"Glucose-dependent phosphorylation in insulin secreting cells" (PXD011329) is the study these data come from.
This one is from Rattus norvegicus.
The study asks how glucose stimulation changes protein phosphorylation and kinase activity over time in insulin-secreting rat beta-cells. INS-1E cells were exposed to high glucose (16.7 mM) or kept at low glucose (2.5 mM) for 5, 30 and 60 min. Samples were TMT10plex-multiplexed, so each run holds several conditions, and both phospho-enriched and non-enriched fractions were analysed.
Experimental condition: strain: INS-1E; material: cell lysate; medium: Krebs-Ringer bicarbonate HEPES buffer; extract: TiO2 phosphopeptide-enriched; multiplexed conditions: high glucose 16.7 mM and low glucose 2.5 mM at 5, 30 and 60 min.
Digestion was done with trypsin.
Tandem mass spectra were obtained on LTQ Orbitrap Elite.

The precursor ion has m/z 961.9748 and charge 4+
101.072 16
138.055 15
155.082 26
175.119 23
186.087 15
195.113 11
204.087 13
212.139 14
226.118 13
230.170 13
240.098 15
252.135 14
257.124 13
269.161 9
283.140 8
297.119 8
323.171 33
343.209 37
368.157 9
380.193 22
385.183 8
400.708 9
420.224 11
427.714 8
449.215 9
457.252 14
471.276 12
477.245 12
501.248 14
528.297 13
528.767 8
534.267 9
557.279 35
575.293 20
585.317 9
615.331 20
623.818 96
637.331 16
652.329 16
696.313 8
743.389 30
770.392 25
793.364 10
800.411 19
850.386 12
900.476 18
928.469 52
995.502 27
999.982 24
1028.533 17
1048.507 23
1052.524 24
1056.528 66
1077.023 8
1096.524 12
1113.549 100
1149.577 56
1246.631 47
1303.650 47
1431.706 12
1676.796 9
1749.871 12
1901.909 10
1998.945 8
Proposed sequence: (+229.16)-GPSGSQGQQGPPQGSLGPPPQGGMQGPPGPQGQQNPAR
Chance of being right: 99%
PTMs: a TMT 6/10/11-plex tag on the N-terminus; Formula: C158[13C]4H255N52[15N]O54S; Share of listed intensity explained: 83%; Cleavages seen: 23 of 37; Protein: WD repeat domain 33 (Wdr33, A0ABK0M1Z4); Species: Rattus norvegicus; Stretches of unproven order: G1-S3, P11-L16, P20-Q21, G22-M24, P30-Q31, G32-Q34, P36-A37
Matched peaks: 101.072 = imm. Q | 155.082 = internal GP | 175.119 = y_1+ | 186.087 = internal QG | 195.113 = internal PP | 226.118 = internal PQ | 230.170 = whole tag | 252.135 = internal GPP | 257.124 = internal QQ | 283.140 = internal QGP | 323.171 = internal PPQ | 343.209 = y_3+ | 380.193 = internal QGPP | 420.224 = internal PPPQ | 457.252 = y_4+ | 471.276 = b_3+ | 477.245 = internal PPPQG | 528.297 = b_4+ | 534.267 = internal PPPQGG | 575.293 = y_11++ | 615.331 = b_5+ | 623.818 = y_12++ | 652.329 = y_13++ | 743.389 = b_6+ | 770.392 = y_7+ | 800.411 = b_7+ | 900.476 = a_8+ | 928.469 = b_8+ | 995.502 = y_9+ | 999.982 = y_20++ | 1028.533 = a_9+ | 1048.507 = y_21++ | 1052.524 = y_10+ | 1056.528 = b_9+ | 1077.023 = y_22++ | 1096.524 = b_10-NH3+ | 1113.549 = b_10+ | 1149.577 = y_11+ | 1246.631 = y_12+ | 1303.650 = y_13+ | 1431.706 = y_14+ | 1676.796 = y_17+ | 1749.871 = b_17+ | 1901.909 = y_19+ | 1998.945 = y_20+